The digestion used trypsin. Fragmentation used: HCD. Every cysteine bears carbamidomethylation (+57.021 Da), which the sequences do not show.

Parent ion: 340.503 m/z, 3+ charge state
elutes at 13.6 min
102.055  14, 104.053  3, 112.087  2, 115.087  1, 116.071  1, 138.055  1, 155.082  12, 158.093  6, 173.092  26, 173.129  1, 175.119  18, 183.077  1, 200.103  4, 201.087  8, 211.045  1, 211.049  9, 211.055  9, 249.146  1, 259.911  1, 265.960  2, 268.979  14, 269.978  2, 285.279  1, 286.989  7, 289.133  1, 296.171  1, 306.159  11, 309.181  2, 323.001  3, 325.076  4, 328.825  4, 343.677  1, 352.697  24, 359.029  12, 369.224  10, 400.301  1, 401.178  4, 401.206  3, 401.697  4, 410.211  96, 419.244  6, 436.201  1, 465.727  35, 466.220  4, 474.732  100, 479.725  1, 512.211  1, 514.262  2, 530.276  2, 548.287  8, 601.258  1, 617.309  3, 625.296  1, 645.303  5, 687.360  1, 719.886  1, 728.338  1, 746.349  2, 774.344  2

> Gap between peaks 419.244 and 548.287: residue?
For a gap of 129.043, the match is glutamate (E), with residue mass 129.043.

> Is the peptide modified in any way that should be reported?
The answer is no.

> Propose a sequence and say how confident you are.
AEDRELMR
Conf.: secure

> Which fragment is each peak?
{"102.055": "immonium E", "104.053": "immonium M", "112.087": "immonium R-NH3", "158.093": "y1-NH3", "173.092": "a2", "175.119": "y1", "183.077": "b2-H2O", "201.087": "b2", "289.133": "y2-NH3", "306.159": "y2", "352.697": "y5++", "401.178": "internal EDR", "401.206": "y6-H2O++", "401.697": "y6-NH3++", "410.211": "y6++", "419.244": "y3", "465.727": "y7-H2O++", "466.220": "y7-NH3++", "474.732": "y7++", "514.262": "internal DREL", "530.276": "y4-H2O", "548.287": "y4", "601.258": "b5", "687.360": "y5-NH3"}